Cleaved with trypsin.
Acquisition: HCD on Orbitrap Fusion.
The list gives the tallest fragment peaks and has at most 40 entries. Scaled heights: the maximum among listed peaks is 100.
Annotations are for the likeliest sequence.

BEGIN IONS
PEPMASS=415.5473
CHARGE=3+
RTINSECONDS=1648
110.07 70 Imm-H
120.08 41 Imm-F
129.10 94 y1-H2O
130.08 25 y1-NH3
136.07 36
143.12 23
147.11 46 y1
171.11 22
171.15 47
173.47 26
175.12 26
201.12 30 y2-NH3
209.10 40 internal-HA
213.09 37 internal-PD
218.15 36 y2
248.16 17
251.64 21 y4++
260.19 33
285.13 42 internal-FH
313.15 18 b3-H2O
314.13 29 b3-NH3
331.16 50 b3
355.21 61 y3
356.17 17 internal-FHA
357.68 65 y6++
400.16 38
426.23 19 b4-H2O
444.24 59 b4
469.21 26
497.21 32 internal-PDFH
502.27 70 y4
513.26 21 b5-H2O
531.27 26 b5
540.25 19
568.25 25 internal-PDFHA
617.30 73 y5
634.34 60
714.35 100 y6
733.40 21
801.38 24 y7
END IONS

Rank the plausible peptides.
  KSDLSPDFHAK (firm, 99%)

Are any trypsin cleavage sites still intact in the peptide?
Yes, 1; the enzyme did not cut after K1.

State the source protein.
Cytochrome c oxidase subunit 7B, mitochondrial (H4Q32_019106, A0ABQ8LK94), residues 58 to 68 (other genes whose proteins hold it: 1).

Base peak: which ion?
Peak at m/z 714.35, assigned y6: the last 6 residues (PDFHAK), charge 1+.